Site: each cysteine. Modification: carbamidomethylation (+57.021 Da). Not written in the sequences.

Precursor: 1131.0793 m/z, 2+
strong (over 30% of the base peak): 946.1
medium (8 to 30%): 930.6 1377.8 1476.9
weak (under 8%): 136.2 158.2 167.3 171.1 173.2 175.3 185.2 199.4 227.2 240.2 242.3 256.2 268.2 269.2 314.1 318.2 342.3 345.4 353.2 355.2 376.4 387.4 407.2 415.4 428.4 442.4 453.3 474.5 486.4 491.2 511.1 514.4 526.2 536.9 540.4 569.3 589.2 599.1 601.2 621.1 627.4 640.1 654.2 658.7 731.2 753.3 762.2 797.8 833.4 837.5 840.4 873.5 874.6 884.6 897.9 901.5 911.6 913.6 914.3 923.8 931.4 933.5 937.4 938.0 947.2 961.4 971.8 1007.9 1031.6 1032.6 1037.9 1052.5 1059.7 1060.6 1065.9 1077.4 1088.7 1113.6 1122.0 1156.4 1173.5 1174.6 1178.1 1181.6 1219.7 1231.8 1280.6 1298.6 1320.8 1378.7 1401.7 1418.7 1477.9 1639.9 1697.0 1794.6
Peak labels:
ion	m/z
y1	175.3
y3	345.4
y4	474.5
y8	873.5
y9	930.6
y10	1059.7
y12	1320.8
y13	1377.8
y14	1476.9
y16	1697.0
y18++	946.1
b2	227.2
b9	884.6
b11	1088.7
a2	199.4
Y immonium	136.2
y9 isotope	931.4
y13 isotope	1378.7
y14 isotope	1477.9
Proposed peptides:
- LIGSPPGYVGFNEGGQLTEAVR: almost certain, 99%
Modified residues: none
Elemental formula: C101H157N27O32
Precursor error: -2.1 ppm
Bond coverage: 13 of 21
From protein: ATP-dependent Clp protease ATP-binding subunit ClpC (C7K08_05975, A0A2P7EEZ8)
Observed mass: 2260.144 Da

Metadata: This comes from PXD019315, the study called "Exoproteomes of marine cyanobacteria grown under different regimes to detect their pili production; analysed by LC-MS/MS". The sample was taken from Synechococcus sp. Culture supernatants filtered (0.22 µm) and TCA-precipitated; cell pellets in LDS buffer; short SDS-PAGE, in-gel trypsin digestion; nanoLC (Ultimate 3000) Orbitrap Fusion MS/MS; MaxQuant LFQ. Sample details: strain: WH7803; genotype: wild type; medium: ASW medium. The enzyme used for digestion was trypsin. Measured on Orbitrap Fusion (HCD). Fragment tolerance: 0.5 m/z.